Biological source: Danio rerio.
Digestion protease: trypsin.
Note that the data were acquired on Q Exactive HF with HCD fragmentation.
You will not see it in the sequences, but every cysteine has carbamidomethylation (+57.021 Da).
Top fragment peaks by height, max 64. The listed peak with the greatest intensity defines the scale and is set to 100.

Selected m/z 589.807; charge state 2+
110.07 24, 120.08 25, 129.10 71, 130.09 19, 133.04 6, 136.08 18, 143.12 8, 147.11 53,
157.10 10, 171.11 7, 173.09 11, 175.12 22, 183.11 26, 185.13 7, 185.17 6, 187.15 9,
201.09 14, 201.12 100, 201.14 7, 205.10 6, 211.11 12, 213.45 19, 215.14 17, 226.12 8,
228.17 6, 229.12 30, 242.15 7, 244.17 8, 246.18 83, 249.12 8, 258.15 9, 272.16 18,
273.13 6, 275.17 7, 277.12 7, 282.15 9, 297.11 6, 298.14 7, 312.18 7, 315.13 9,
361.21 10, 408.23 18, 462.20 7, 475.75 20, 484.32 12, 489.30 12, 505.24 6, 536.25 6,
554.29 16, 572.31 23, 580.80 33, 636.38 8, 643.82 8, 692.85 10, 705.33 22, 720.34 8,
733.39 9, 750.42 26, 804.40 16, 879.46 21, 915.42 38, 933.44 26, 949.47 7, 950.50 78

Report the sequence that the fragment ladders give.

Since the precursor at m/z 589.807 has charge 2+, its neutral mass is 1177.599 Da.

y ions in order from the C-terminus, measured from water plus a proton (19.018):
y1 147.11: +128.09 = K
y2 246.18: +99.07 = V
y3 361.21: +115.03 = D
y4 489.30: +128.09 = K
y5 636.38: +147.08 = F
y6 750.42: +114.04 = N
y7 879.46: +129.04 = E
y8 950.50: +71.04 = A
Step from the final y ion to the whole peptide (MH+): 228.11 = a gap that may be D + L/I, or E + V, or M + P (this step gives no order)

b series, N-terminal end first, starting from the mass of a proton (1.007):
b2 229.12: +228.11 = a gap that may be D + L/I, or E + V, or M + P (this step gives no order)
b ion 933.44: +704.32 = a stretch of undetermined residues
What is left from the last b ion to MH+ less water: 227.16 = a gap that may be A + R, or K + V (this step gives no order)

What the steps support is <228.11>AENFKDVK; they leave the rest open.

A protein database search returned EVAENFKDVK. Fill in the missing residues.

EV accounts for the 228.11 gap (calc. 228.111).
Peptide mass: 1177.598 Da (calculated).

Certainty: 99%
Ion assignments: immonium F (120.08) | y(1)-18 (129.10) | y(1)-17 (130.09) | internal VA-28 (143.12) | y(1) (147.11) | internal VA (171.11) | a(2) (201.12) | b(2)-18 (211.11) | y(2)-18 (228.17) | b(2) (229.12) | y(2) (246.18) | a(3) (272.16) | b(3)-18 (282.15) | internal AEN (315.13) | y(3) (361.21) | internal AENF (462.20) | y(8)^2+ (475.75) | y(4) (489.30) | internal NFKD (505.24) | precursor-18^2+ (580.80) | y(5) (636.38) | y(6)-17 (733.39) | y(6) (750.42) | y(7) (879.46) | b(8)-18 (915.42) | b(8) (933.44) | y(8) (950.50)